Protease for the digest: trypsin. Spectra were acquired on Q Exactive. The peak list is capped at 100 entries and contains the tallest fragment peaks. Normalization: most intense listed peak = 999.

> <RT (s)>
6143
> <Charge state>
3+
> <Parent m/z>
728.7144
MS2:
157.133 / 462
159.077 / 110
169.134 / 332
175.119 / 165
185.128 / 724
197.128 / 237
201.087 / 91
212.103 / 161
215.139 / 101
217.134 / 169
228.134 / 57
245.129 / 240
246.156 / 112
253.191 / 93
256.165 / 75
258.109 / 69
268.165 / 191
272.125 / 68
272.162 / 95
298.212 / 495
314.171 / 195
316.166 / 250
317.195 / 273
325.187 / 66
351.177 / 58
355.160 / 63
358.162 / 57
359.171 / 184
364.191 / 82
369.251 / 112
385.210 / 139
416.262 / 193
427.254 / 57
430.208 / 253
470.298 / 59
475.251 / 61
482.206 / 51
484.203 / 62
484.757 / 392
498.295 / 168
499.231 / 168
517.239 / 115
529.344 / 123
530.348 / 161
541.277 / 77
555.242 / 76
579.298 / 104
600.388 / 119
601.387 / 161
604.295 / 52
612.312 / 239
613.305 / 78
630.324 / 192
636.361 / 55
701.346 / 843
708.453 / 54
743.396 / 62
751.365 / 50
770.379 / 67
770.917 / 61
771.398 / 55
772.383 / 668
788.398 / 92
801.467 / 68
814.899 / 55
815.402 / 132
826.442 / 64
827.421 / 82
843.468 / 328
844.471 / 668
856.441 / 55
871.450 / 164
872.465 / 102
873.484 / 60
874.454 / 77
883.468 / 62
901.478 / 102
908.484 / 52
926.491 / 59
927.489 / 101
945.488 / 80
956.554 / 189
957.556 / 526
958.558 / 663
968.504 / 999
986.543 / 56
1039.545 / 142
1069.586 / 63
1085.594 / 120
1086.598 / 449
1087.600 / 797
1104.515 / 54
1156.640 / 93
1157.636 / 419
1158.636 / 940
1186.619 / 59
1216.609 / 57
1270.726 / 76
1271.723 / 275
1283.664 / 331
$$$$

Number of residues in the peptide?
Number of residues: 21.

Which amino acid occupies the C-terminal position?
K, that is, lysine.

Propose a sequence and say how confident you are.
SAIPNFASIPFAPVAPEQEAK
Confidence: 0.99

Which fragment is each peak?
y9 (968.504); y6 (701.346); y7 (772.383); y9++ (484.757); y12 (1283.664); internal PNFA (430.208); internal PFA (316.166); b6-H2O (612.312); b6 (630.324); internal APV (268.165); internal PNF (359.171); y8 (871.450); y10 (1039.545); internal PNFAS (517.239); b2 (159.077); b9 (901.478); b3 (272.162); b8 (788.398); b6-NH3 (613.305); internal PEQEA (555.242); b8-H2O (770.379); internal IPN (325.187); internal PEQ (355.160); b9-H2O (883.468); internal PEQE (484.203); y4 (475.251); a9 (873.484); y11 (1186.619); y6++ (351.177); y5 (604.295)

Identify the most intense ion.
The peak at m/z 968.504 is assigned to y9, which represents the last 9 residues (PVAPEQEAK), charge 1+.

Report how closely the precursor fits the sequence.
Since the calculated m/z is 728.7160, the error works out to -2.2 ppm.

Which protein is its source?
methylmalonyl-CoA mutase (scpA, A0ABX6ELD7, Methylocystis rosea), residues 2 to 22.